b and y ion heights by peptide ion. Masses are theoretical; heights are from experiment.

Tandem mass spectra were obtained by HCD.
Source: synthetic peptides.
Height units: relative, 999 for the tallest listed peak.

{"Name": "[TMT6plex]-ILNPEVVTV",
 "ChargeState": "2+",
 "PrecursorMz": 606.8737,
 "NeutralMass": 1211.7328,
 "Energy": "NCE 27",
 "mz": [118.086,219.134,318.202,456.338,570.381,796.477,895.545,994.613],
 "h": [34,792,138,46,425,941,999,631],
 "label": ["y1","y2","y3","b2","b3","b5","b6","b7"]}

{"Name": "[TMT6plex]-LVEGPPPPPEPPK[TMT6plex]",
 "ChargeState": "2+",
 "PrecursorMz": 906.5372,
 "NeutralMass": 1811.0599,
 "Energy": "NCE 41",
 "mz": [343.254,376.276,442.323,447.268,473.328,495.795,544.321,570.381,571.365,628.387,699.424,725.440,796.477,822.492,893.529,990.582,1087.635,1242.693],
 "h": [889,729,440,120,460,40,20,999,509,909,40,280,130,60,310,120,50,10],
 "label": ["b1","y1","b2","y6^2","y2","y7^2","y8^2","y3","b3","b4","y4","b5","y5","b6","y6","y7","y8","b10"]}

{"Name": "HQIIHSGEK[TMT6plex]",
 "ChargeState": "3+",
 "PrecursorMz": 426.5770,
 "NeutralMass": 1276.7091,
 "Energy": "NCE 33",
 "mz": [266.125,315.180,358.696,376.276,379.209,393.719,450.261,451.728,492.293,505.318,506.803,562.340,570.832,629.352,649.372,786.431,899.515],
 "h": [360,380,120,490,400,350,100,30,609,170,40,769,70,40,999,140,50],
 "label": ["b2","b5^2","b6^2","y1","b3","y5^2","y6^2","b8^2","b4","y2","y7^2","y3","y8^2","b5","y4","y5","y6"]}